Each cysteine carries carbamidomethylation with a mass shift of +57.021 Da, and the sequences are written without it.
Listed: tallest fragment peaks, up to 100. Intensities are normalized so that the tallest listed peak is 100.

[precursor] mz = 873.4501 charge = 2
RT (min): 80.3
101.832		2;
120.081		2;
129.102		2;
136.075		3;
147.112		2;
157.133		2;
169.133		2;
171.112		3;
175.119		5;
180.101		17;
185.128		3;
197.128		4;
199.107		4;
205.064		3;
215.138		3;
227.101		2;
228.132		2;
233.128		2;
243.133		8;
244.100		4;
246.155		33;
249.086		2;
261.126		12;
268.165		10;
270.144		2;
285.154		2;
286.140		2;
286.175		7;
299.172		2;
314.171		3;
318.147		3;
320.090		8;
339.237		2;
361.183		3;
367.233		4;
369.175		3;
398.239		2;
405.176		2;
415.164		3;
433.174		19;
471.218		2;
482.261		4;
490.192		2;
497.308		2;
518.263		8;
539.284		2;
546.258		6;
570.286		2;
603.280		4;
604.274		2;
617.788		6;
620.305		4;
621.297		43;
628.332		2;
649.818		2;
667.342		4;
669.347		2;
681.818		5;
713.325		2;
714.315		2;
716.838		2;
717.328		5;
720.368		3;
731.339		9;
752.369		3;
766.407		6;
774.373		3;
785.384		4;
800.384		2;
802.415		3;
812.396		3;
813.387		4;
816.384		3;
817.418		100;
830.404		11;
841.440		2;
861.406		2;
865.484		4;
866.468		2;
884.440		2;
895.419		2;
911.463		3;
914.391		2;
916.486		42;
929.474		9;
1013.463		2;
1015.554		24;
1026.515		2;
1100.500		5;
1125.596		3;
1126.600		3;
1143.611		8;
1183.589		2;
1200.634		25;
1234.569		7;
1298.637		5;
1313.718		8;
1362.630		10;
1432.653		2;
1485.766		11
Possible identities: {"LM[Oxidation]GDLGQVVPVPYDAR": "high, 99%"}
Mods: oxidation on M2
Formula: C77H124N20O24S
Mass error: +2.2 ppm
Explained intensity: 72%
Bonds covered: 13 of 15
Protein match: NAD-dependent epimerase/dehydratase domain-containing protein (AXG93_392s1180, A0A176WRN6)
Measured neutral mass: 1744.886 Da
Peak annotations: {"Y immonium": 136.08, "LG internal": 171.11, "y1": 175.12, "b2-CH4SO": 197.13, "M[Oxidation]G internal": 205.06, "QV internal": 228.13, "a2": 233.13, "y2": 246.16, "b2": 261.13, "GQV internal": 285.15, "GDL internal": 286.14, "LGQ internal": 299.17, "b3": 318.15, "M[Oxidation]GD internal": 320.09, "y3": 361.18, "b4-CH4SO": 369.18, "LGQV internal": 398.24, "a4": 405.18, "b4-H2O": 415.16, "b4": 433.17, "b5-CH4SO": 482.26, "a5": 518.26, "b6-CH4SO": 539.28, "b5": 546.26, "b6": 603.28, "y5-NH3": 604.27, "y5": 621.30, "b7-CH4SO": 667.34, "b7-H2O": 713.33, "b7-NH3": 714.32, "y6": 720.37, "b7": 731.34, "b8-CH4SO": 766.41, "y7-NH3": 800.38, "a8": 802.42, "b8-H2O": 812.40, "y7": 817.42, "b8": 830.40, "b9-H2O": 911.46, "y8": 916.49, "b9": 929.47, "y9": 1015.55, "b11": 1125.60, "b11 13C": 1126.60, "y10": 1143.61, "y11": 1200.63, "y12": 1313.72, "y14": 1485.77}

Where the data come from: The sample is from Marchantia polymorpha. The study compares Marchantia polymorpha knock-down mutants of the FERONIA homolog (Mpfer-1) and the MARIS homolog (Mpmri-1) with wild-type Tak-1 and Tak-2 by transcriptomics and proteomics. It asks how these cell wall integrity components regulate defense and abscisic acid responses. Sample details: run type: fraction series; material: thallus with rhizoids; pooled conditions: Tak-1, Tak-2, Mpfer-1, Mpmri-1; extract: strong cation exchange fractionation; fraction: SCX fraction 5. Digestion was done with trypsin. MS instrument: Q Exactive Plus | fragmentation: HCD.